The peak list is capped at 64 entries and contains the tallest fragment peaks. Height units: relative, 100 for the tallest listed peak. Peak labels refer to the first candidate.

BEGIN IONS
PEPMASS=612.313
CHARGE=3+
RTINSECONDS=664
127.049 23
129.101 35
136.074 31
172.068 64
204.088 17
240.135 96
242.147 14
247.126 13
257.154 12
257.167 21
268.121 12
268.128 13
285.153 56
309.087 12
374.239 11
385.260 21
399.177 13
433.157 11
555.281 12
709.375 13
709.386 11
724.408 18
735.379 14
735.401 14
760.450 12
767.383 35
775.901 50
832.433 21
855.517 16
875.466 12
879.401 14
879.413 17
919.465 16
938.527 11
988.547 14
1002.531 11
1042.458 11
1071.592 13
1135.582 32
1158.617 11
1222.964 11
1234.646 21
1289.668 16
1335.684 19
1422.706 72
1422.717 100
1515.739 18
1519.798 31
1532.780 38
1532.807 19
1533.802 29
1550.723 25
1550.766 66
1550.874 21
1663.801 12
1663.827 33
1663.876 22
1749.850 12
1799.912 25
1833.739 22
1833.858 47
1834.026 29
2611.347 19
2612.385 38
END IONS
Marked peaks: 172.068 = b2, 247.126 = y2, 257.167 = a3, 268.128 = b3-NH3, 285.153 = b3, 385.260 = internal-KQK, 760.450 = y6, 767.383 = y13-NH3++, 775.901 = y13++, 832.433 = y14++, 875.466 = y7, 988.547 = y8, 1135.582 = y9, 1234.646 = y10, 1335.684 = y11, 1422.717 = y12, 1532.780 = y13-H2O, 1533.802 = y13-NH3, 1550.766 = y13, 1663.876 = y14
Candidate peptides:
1. GNIQSTVM[+15.9949]LDKQKELD (prob. 99%)
Mods: oxidation on M8
Theoretical neutral mass: 1833.9142 Da
Share of listed intensity explained: 41%
Organism: Homo sapiens
Observed mass: 1833.917 Da

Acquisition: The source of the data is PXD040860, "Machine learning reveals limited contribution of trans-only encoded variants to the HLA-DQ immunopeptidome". Sample source (organism): Homo sapiens. Sample details: run type: fraction series; strain: IHW09060; material: HLA-homozygous B lymphoblastoid cells; medium: RPMI with 15% fetal bovine serum and sodium pyruvate; extract: HLA-DQ-bound peptides (SPVL3 antibody affinity eluate); fraction: RP-HPLC fraction 19. Protease digestion: not performed. The spectra were recorded on TripleTOF 5600.